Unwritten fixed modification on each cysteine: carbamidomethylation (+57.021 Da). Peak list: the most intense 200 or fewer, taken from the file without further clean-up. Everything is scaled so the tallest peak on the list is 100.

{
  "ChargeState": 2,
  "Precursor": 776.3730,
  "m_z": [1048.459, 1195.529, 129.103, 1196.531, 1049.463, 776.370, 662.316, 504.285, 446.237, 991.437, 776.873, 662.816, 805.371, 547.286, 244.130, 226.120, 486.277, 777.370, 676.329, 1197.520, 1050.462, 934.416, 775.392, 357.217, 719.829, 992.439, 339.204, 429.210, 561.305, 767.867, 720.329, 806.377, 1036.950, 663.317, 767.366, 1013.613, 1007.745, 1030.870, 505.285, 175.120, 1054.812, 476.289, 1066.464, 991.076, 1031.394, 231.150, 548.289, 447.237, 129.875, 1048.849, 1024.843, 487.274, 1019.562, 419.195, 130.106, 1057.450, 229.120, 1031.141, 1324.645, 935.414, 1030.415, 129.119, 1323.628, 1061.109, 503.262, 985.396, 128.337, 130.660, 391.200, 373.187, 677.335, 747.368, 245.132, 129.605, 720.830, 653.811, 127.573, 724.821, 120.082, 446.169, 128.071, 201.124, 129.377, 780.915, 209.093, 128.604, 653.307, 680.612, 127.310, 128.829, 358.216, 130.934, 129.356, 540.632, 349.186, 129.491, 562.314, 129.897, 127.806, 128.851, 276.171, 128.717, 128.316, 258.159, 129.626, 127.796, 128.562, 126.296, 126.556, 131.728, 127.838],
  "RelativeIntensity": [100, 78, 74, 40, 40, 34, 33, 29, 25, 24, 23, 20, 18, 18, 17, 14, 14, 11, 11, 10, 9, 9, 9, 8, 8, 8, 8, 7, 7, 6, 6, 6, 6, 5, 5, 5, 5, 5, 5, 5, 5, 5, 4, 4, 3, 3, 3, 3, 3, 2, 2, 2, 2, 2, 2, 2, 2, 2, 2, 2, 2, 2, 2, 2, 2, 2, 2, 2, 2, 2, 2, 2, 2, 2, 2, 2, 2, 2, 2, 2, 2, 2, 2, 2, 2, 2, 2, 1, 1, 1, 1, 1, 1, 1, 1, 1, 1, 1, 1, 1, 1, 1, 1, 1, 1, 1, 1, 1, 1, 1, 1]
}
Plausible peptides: {"LDKFGGEEETPSSR": 0.99}
Mods: none
Elemental formula: C65H102N18O26
Backbone bonds with an ion: 12 of 13
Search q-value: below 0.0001
Order not shown by the fragments: none
Fragment annotation: 1048.459 y10, 1195.529 y11, 1196.531 y11 isotope, 1049.463 y10 isotope, 776.370 precursor²⁺, 662.316 y12²⁺, 504.285 b4, 446.237 y4, 991.437 y9, 776.873 precursor²⁺ isotope, 662.816 y12²⁺ isotope, 805.371 y7, 547.286 y5, 244.130 internal DK, 486.277 b4-H2O, 777.370 precursor²⁺ 2nd isotope, 676.329 y6, 1050.462 y10 2nd isotope, 934.416 y8, 357.217 b3, 719.829 y13²⁺, 992.439 y9 isotope, 339.204 b3-H2O, 429.210 y4-NH3, 561.305 b5, 767.867 precursor-H2O²⁺ isotope, 720.329 y13²⁺ isotope, 806.377 y7 isotope, 663.317 y12²⁺ 2nd isotope, 767.366 precursor-H2O²⁺, 505.285 b4 isotope, 175.120 y1, 476.289 a4, 548.289 y5 isotope, 447.237 y4 isotope, 229.120 b2, 935.414 y8 isotope, 1323.628 y12, 391.200 internal DKF, 677.335 y6 isotope, 747.368 b7, 245.132 internal DK isotope, 720.830 y13²⁺ 2nd isotope, 653.811 y12-H2O²⁺ isotope, 120.082 F immonium, 201.124 a2, 653.307 y12-H2O²⁺, 349.186 y3, 276.171 internal KF

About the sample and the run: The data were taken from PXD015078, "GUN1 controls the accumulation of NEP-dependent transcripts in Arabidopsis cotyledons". The sample material stems from Arabidopsis thaliana. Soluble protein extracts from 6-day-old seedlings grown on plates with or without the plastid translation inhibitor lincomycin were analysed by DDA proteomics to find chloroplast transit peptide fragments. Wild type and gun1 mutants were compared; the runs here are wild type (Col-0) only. Recorded for this sample: strain: Col-0; genotype: wild type; material: seedlings (cotyledons); treatment: lincomycin; time: 6 days after sowing; extract: soluble protein fraction. The protein sample was treated with trypsin for digestion. The measurements were made on Q Exactive.